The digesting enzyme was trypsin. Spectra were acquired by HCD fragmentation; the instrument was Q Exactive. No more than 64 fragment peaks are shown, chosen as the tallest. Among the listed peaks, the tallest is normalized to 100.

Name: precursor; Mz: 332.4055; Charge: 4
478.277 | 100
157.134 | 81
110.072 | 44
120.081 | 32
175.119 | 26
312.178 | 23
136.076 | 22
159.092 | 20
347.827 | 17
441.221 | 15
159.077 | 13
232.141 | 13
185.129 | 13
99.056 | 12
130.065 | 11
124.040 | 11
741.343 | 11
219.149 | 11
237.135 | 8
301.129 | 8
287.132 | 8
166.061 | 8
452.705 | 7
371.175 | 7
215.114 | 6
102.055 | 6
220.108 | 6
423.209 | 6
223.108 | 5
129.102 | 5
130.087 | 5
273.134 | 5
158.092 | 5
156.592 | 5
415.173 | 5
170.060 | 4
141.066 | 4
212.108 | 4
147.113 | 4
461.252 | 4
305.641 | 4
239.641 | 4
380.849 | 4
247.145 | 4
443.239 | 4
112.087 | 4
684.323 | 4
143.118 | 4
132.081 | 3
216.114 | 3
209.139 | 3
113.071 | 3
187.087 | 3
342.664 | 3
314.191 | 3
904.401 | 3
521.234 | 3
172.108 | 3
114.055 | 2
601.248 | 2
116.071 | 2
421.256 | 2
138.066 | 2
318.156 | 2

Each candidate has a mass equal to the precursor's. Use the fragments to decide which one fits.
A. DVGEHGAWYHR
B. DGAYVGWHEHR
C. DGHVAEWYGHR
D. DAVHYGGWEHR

The answer is D, DAVHYGGWEHR.

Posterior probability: 0.99
Labelled peaks: 102.055 = imm(E), 110.072 = imm(H), 112.087 = imm(R-17), 136.076 = imm(Y), 156.592 = y2^2+, 158.092 = y1-17, 159.077 = a2, 159.092 = imm(W), 175.119 = y1, 212.108 = y3-18^2+, 301.129 = internal GGW, 305.641 = y4-17^2+, 312.178 = y2, 342.664 = y5^2+, 347.827 = y8^3+, 371.175 = y6^2+, 380.849 = y9^3+, 415.173 = internal HYGG, 423.209 = y3-18, 441.221 = y3, 452.705 = y7^2+, 521.234 = y8^2+, 684.323 = y5, 741.343 = y6, 904.401 = y7